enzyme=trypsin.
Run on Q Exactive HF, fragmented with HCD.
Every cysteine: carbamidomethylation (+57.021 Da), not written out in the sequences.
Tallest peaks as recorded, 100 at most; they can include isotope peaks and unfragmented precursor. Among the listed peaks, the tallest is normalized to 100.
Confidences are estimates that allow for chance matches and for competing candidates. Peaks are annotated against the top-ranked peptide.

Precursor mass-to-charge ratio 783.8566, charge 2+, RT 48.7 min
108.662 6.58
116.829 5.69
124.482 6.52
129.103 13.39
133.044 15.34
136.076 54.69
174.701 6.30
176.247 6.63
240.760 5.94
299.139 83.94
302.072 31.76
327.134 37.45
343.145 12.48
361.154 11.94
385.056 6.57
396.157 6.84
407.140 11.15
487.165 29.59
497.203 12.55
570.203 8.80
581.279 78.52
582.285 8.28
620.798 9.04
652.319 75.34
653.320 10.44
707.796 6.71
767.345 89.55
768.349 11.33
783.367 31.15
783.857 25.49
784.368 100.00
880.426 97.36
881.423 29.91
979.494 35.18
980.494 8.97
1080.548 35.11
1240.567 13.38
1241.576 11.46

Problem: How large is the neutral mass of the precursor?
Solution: 1565.699 Da. Working: subtract the proton mass 1.00728 from the m/z, then multiply by 2.

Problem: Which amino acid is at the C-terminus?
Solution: Aspartate (D)

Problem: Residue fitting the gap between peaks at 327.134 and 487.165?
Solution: The peaks are 160.031 apart, matching cysteine (C) with carbamidomethylation with residue mass 160.031.

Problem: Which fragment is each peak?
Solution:
y5 581.279
y6 +A 652.319
y7 +D 767.345
y8 +I 880.426
y9 +V 979.494
y10 +T 1080.548
y11 +C 1240.567
y11(2+) 620.798
b2 +YY 327.134
b3 +C 487.165
b4-H2O 570.203
a2 299.139
precursor(2+) 783.857
int. CTV-H2O 343.145
int. CTV 361.154
immonium C(cam) 133.044
immonium Y 136.076
y5+i 582.285
y6+i 653.320
y7+i 768.349
y8+i 881.423
y9+i 980.494
y11+i 1241.576

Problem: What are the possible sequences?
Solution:
1. YYCTVIDAPGHRD	high